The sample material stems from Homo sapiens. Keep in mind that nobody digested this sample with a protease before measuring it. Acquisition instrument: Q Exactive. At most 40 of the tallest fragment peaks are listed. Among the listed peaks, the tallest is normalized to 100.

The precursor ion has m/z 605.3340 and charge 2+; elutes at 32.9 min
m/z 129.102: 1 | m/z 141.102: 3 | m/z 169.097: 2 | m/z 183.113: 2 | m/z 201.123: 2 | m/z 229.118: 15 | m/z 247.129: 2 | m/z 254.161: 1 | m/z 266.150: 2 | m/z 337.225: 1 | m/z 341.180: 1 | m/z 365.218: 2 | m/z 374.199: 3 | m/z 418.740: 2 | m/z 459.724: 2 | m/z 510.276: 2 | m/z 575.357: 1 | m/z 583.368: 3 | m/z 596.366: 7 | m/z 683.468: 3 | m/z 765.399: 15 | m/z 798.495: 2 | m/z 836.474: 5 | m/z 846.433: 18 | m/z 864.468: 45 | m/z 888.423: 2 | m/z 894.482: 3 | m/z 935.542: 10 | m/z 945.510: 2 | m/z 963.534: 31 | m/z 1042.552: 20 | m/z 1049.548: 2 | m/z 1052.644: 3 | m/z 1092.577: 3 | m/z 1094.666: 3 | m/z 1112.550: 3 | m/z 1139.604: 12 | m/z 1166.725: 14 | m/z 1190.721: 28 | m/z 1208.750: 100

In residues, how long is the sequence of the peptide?
Peptide length = 11 residues.

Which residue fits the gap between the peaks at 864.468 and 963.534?
Gap: 99.066 | Match: valine (V) | Residue mass: 99.068

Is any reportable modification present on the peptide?
No, none.

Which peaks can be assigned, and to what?
y2 = 247.13, b2 = 254.16, b4 = 510.28, b7 = 765.40, b8 = 864.47, b9 = 963.53, b10 = 1092.58, y2-H2O = 229.12, b7-H2O²⁺ = 374.20, a8 = 836.47, a9 = 935.54

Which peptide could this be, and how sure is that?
{"RPQQPSAVVEV": "very strong, 99%"}